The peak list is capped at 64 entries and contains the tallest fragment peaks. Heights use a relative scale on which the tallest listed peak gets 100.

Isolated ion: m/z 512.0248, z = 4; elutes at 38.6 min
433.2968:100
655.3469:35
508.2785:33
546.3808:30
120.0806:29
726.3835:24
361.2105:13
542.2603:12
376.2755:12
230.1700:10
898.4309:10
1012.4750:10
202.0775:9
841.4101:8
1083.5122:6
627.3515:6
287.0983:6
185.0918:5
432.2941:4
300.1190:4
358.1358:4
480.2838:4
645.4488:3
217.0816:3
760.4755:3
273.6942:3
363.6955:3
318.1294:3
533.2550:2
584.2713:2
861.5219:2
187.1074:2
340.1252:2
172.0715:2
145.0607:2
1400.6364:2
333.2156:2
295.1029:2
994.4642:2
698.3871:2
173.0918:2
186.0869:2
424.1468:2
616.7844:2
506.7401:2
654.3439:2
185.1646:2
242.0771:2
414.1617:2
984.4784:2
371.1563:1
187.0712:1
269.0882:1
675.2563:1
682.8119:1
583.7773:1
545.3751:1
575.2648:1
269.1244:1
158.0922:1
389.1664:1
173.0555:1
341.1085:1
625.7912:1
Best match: [+229.1629]-MFFAN[+0.9840]GNATTDVIGK[+229.1629], probability 99%
Calculated monoisotopic mass: 2044.0705 Da | Precursor error: -0.2 ppm | Backbone bonds with an ion: 14 of 14 | Neutral mass: 2044.070 Da
Ions assigned:
376.2755: y1+
433.2968: y2+
546.3808: y3+
273.6942: y3++
645.4488: y4+
760.4755: y5+
861.5219: y6+
361.2105: b1+
508.2785: b2+
655.3469: b3+
726.3835: b4+
841.4101: b5+
898.4309: b6+
1012.4750: b7+
1083.5122: b8+
1400.6364: b11+
994.4642: b7-H2O+
333.2156: a1+
480.2838: a2+
627.3515: a3+
698.3871: a4+
984.4784: a7+
145.0607: N[+0.9840]G-CO internal
158.0922: NA-CO internal
172.0715: GN internal
173.0555: N[+0.9840]G internal
173.0918: AT internal
186.0869: NA internal
187.0712: AN[+0.9840] internal
217.0816: TD internal
287.0983: N[+0.9840]GN internal
300.1190: TTD-H2O internal
318.1294: TTD internal
358.1358: AN[+0.9840]GN internal
389.1664: ATTD internal
120.0806: imm(F)
230.1700: tag ion

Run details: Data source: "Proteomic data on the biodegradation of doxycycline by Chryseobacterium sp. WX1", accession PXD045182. Sample from Chryseobacterium sp. P567. Recorded for this sample: strain: WX1; material: cells; time: 24 h; medium: doxycycline degradation medium. Proteins were proteolysed with trypsin. Acquired on Orbitrap Exploris 480 with HCD.